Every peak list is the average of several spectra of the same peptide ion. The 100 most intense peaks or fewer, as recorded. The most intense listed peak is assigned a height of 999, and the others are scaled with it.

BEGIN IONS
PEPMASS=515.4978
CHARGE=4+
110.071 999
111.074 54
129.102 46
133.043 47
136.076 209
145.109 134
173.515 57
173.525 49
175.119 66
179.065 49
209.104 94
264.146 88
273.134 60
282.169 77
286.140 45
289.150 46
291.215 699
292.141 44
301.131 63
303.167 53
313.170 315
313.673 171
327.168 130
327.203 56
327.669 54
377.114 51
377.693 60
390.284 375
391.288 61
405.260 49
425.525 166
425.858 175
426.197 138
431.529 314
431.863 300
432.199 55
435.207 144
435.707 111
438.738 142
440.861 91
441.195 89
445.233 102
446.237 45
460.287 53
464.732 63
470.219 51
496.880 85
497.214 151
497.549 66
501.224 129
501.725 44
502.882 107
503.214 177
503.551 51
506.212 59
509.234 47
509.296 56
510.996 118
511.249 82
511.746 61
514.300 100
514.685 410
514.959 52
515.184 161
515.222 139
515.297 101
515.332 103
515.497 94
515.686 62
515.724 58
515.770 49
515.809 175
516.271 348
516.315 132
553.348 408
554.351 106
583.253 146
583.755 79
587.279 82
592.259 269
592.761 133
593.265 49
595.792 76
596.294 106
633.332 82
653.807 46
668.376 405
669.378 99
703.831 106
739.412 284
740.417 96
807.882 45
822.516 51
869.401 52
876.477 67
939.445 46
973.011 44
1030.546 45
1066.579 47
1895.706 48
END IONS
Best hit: [iTRAQ4plex]-HYAHTDC[Carbamidomethyl]PGHADYVK[iTRAQ4plex] 99%
Modified residues: an iTRAQ 4-plex tag on the N-terminus, carbamidomethylation on C7 and an iTRAQ 4-plex tag on K15
Chemical formula: C85[13C]6H131N25[15N]2O26S
Matched intensity: 57%
Bonds covered: 12 of 14
Order not shown by the fragments: A3-H4, P8-G9
Interpreted peaks: imm(H) = 110.071, imm(H) isotope = 111.074, imm(C(cam)) = 133.043, imm(Y) = 136.076, cleaved tag = 145.109, int. AH = 209.104, b(1)+ = 282.169, y(1)+ = 291.215, int. PGH = 292.141, b(4)++ = 327.168, b(4)++ isotope = 327.669, int. TDC[Carbamidomethyl] = 377.114, b(5)++ = 377.693, y(2)+ = 390.284, y(2)+ isotope = 391.288, b(6)++ = 435.207, b(6)++ isotope = 435.707, y(6)++ = 438.738, b(10)+++ = 440.861, b(10)+++ isotope = 441.195, b(2)+ = 445.233, b(2)+ isotope = 446.237, b(12)+++ = 502.882, b(12)+++ isotope = 503.214, b(12)+++ 2nd isotope = 503.551, b(7)-H2O++ = 506.212, precursor-H2O++++ = 510.996, precursor-H2O++++ isotope = 511.249, precursor++++ = 515.497, y(3)+ = 553.348, y(3)+ isotope = 554.351, b(9)-H2O++ = 583.253, b(9)-H2O++ isotope = 583.755, y(9)-NH3++ = 587.279, b(9)++ = 592.259, b(9)++ isotope = 592.761, b(9)++ 2nd isotope = 593.265, y(9)++ = 595.792, y(9)++ isotope = 596.294, y(4)+ = 668.376, y(4)+ isotope = 669.378, y(11)++ = 703.831, y(5)+ = 739.412, y(5)+ isotope = 740.417, y(13)++ = 807.882, b(6)+ = 869.401, y(6)+ = 876.477, y(8)+ = 1030.546

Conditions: Organism(s): Plasmodium falciparum. Fragmentation mode: HCD.